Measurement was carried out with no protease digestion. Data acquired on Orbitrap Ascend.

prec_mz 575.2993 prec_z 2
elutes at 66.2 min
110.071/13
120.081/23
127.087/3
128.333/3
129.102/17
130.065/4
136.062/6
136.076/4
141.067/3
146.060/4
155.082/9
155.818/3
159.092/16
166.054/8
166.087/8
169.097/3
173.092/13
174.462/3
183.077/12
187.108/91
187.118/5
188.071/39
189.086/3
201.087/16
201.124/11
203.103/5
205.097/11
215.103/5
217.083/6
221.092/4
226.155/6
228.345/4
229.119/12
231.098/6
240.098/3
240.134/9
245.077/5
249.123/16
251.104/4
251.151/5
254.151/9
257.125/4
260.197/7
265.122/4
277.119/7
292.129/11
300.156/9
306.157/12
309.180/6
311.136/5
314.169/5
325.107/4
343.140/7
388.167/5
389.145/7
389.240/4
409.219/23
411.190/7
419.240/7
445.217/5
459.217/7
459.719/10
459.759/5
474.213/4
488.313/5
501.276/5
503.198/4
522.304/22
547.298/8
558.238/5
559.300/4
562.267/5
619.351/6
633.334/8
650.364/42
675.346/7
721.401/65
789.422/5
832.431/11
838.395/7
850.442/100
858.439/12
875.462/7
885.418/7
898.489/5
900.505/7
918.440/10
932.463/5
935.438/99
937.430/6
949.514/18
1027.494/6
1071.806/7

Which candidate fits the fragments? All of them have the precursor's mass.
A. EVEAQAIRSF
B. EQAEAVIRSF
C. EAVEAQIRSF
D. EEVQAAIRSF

Choice C, EAVEAQIRSF. How many b and y ions does each candidate match? 5 for A, 3 for B, 9 for C and 3 for D.

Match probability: 99%
Peak identities: y7 850.442; y6 721.401; y5 650.364; y3 409.219; immonium F 120.081; y4 522.304; y8 949.514; b2 201.087; a2 173.092; b2-H2O 183.077; y7-H2O 832.431; b3 300.156; y1 166.087; y5-NH3 633.334; b4-H2O 411.190